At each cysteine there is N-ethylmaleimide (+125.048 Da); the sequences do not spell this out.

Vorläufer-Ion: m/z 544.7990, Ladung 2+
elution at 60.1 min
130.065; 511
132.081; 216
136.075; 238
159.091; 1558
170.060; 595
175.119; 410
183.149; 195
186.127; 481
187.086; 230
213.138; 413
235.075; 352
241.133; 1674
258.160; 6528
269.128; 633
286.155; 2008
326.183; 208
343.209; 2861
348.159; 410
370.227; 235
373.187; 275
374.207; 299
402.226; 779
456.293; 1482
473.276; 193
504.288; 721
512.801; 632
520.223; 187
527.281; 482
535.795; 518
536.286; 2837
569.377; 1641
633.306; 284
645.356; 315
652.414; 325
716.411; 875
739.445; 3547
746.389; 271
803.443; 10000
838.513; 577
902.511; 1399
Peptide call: WVSM(ox)LLPAR (almost certain)
Mods: oxidation on M4
Molecular formula: C50H81N13O12S
Calculated monoisotopic mass: 1087.5848 Da
Precursor mass error: -1.3 ppm
Bonds covered: 7 of 8
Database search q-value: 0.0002
Precursor neutral mass: 1087.583 Da
Order taken from the database: P7-A8
What each peak is: 175.119 is y1+, 343.209 is y3+, 456.293 is y4+, 569.377 is y5+, 716.411 is y6+, 803.443 is y7+, 402.226 is y7++, 902.511 is y8+, 286.155 is b2+, 373.187 is b3+, 520.223 is b4+, 633.306 is b5+, 746.389 is b6+, 326.183 is y3-NH3+, 652.414 is y6-CH4SO+, 739.445 is y7-CH4SO+, 370.227 is y7-CH4SO++, 838.513 is y8-CH4SO+, 258.160 is a2+, 512.801 is parent-CH4SO++, 535.795 is parent-H2O++, 536.286 is parent-NH3++, 235.075 is int SM(ox), 348.159 is int SM(ox)L, 374.207 is int M(ox)LL, 159.091 is imm W

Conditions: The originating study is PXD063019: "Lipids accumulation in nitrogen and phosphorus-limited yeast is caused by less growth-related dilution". The study's record names Yarrowia lipolytica and Rhodotorula toruloides. The sample: strain: IFO0880; material: cells; method: label-free data-dependent acquisition, Orbitrap Fusion Lumos. enzyme=trypsin. Spectra were acquired by HCD fragmentation.